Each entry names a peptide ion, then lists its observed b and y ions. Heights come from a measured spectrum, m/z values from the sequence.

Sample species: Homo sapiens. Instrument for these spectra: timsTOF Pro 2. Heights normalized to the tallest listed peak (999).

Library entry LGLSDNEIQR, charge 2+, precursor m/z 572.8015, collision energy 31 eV
416.262 [141][y3] 545.304 [269][y4] 659.347 [414][y5] 774.374 [308][y6] 861.406 [999][y7] 970.484 [67][b9]
974.490 [321][y8] 1031.512 [328][y9]

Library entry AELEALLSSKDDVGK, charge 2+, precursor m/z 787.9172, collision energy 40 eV
303.203 [798][y3] 314.171 [623][b3] 418.230 [597][y4] 443.214 [487][b4] 514.251 [999][b5] 627.335 [681][b6]
661.352 [396][y6] 740.419 [324][b7] 827.451 [811][b8] 835.416 [791][y8] 948.500 [915][y9] 1061.584 [454][y10]
1132.621 [597][y11] 1157.605 [779][b11] 1261.663 [649][y12] 1371.700 [396][b13] 1428.722 [571][b14]

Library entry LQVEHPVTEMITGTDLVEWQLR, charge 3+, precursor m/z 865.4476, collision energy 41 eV
288.203 [169][y2] 415.730 [805][y6^2+] 416.262 [430][y3] 470.261 [413][b4] 517.269 [557][b9^2+] 582.790 [793][b10^2+]
602.341 [468][y4] 607.320 [312][b5] 639.332 [413][b11^2+] 659.344 [721][y11^2+] 689.855 [438][b12^2+] 715.886 [637][y12^2+]
731.383 [919][y5] 826.403 [978][b15^2+] 830.452 [999][y6] 882.945 [367][b16^2+] 904.489 [434][b8] 943.536 [261][y7]
1033.531 [316][b9] 1058.563 [346][y8] 1159.611 [830][y9] 1164.572 [763][b10] 1177.096 [497][y20^2+] 1216.632 [443][y10]
1277.656 [219][b11] 1317.680 [451][y11] 1378.703 [413][b12] 1435.725 [447][b13] 1651.800 [350][b15]

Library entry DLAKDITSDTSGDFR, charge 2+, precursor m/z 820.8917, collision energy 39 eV
322.187 [221][y2] 428.250 [594][b4] 543.277 [759][b5] 581.268 [765][y5] 656.361 [803][b6] 682.315 [329][y6]
757.409 [993][b7] 797.342 [632][y7] 844.441 [822][b8] 884.374 [999][y8] 959.468 [373][b9] 985.422 [752][y9]
1213.533 [316][y11] 1319.596 [411][b13]

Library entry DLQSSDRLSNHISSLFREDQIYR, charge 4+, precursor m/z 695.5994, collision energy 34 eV
357.177 [399][b3] 444.209 [255][b4] 490.251 [539][y7^2+] 579.325 [265][y4] 627.297 [603][b11^2+] 646.268 [375][b6]
663.844 [221][y10^2+] 683.839 [510][b12^2+] 707.360 [590][y11^2+] 727.355 [235][b13^2+] 763.902 [999][y12^2+] 823.394 [312][y6]
832.431 [309][y13^2+] 1101.033 [345][b19^2+] 1116.528 [375][b10]

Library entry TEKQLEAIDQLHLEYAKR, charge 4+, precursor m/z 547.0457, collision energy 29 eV
303.214 [340][y2] 359.193 [415][b3] 365.193 [391][b6^2+] 374.251 [409][y3] 400.711 [539][b7^2+] 458.754 [484][y7^2+]
487.251 [299][b4] 537.314 [251][y4] 579.325 [422][y9^2+] 600.335 [213][b5] 636.838 [999][y10^2+] 666.357 [539][y5]
693.380 [374][y11^2+] 728.899 [340][y12^2+] 729.378 [203][b6] 779.441 [354][y6] 793.420 [347][y13^2+] 800.415 [285][b7]
849.962 [295][y14^2+] 913.992 [220][y15^2+] 916.500 [309][y7] 1029.584 [440][y8]

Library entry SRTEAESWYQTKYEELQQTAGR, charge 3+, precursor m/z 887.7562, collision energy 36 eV
474.215 [944][b8^2+] 597.791 [682][y10^2+] 619.775 [518][b10^2+] 674.310 [731][b6] 734.347 [999][b12^2+] 815.878 [457][b13^2+]
902.469 [993][y8] 947.422 [932][b8] 1065.492 [779][b17^2+] 1194.575 [530][y10] 1339.591 [518][b11]